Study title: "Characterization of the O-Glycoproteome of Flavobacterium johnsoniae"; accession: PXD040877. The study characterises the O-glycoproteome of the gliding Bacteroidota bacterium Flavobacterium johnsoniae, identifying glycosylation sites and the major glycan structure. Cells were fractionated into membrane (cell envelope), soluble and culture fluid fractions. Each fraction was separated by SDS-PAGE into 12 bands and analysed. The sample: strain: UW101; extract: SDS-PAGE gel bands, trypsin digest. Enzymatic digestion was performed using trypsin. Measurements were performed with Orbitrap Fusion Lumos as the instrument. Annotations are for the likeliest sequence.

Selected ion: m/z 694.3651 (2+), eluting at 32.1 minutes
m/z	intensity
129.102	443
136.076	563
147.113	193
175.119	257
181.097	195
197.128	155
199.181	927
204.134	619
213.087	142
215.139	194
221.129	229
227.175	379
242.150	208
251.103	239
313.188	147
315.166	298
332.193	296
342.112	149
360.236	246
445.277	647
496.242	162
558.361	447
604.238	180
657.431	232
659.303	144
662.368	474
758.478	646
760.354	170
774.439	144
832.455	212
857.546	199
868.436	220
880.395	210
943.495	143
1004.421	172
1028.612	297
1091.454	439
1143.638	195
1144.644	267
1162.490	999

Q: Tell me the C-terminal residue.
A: That is lysine (K).

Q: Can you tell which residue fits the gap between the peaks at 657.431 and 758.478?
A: The gap is 101.047, which matches threonine (T), residue mass 101.048.

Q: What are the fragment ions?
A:
* 129.10 = y1-H2O
* 147.11 = y1
* 181.10 = b2-CH4SO
* 204.13 = y2
* 315.17 = y3-NH3
* 332.19 = y3
* 342.11 = b3-H2O
* 445.28 = y4
* 558.36 = y5
* 657.43 = y6
* 662.37 = p-CH4SO++
* 758.48 = y7
* 857.55 = y8
* 1028.61 = y10
* 1143.64 = y11
* 1144.64 = y11 M+1

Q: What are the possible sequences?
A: M(+15.99)PDGNVTVILQGK (secure)

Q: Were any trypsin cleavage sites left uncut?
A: No missed cleavages.

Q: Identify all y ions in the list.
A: y1, y2, y3, y4, y5, y6, y7, y8, y10 and y11.

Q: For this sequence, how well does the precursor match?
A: -1.5 ppm, based on a calculated m/z of 694.3661.